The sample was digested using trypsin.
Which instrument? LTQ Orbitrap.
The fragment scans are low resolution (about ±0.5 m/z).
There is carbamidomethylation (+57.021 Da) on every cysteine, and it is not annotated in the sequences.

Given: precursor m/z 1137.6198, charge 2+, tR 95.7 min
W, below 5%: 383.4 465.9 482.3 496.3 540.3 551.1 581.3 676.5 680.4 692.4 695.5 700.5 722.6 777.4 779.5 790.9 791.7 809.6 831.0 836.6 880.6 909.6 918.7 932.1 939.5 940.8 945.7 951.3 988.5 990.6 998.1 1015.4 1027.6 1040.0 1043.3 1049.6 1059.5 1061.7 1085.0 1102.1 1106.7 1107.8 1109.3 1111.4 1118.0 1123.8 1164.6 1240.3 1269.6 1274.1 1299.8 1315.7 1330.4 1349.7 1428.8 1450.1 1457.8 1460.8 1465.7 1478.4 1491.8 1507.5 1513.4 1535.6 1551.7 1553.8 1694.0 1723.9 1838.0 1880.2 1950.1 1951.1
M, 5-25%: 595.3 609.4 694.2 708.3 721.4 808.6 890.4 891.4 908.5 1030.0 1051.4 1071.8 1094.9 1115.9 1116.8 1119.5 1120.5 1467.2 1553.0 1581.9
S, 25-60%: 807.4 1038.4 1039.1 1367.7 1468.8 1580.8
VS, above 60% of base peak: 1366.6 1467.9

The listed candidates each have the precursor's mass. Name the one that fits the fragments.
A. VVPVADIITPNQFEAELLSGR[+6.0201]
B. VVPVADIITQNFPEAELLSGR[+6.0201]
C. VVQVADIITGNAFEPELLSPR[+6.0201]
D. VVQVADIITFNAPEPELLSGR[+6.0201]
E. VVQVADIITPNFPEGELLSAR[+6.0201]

Candidate A: VVPVADIITPNQFEAELLSGR[+6.0201]. The matched b and y ions number 21 for A, 18 for B, 4 for C, 7 for D and 5 for E.

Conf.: almost certain, 98%
Assignments: 581.3 b6; 676.5 b7-H2O; 680.4 y6; 694.2 b7; 779.5 a8; 790.9 y14++; 807.4 b8; 808.6 b8 iso1; 890.4 b9-H2O; 891.4 b9-H2O iso1; 908.5 b9; 909.6 b9 iso1; 1030.0 y19-H2O++ or y19-NH3++; 1038.4 y19++; 1119.5 b11; 1269.6 y11; 1349.7 y12-NH3; 1366.6 y12; 1367.7 y12 iso1; 1467.9 y13; 1468.8 y13 iso1; 1580.8 y14; 1581.9 y14 iso1; 1723.9 b16; 1950.1 b18; 1951.1 b18 iso1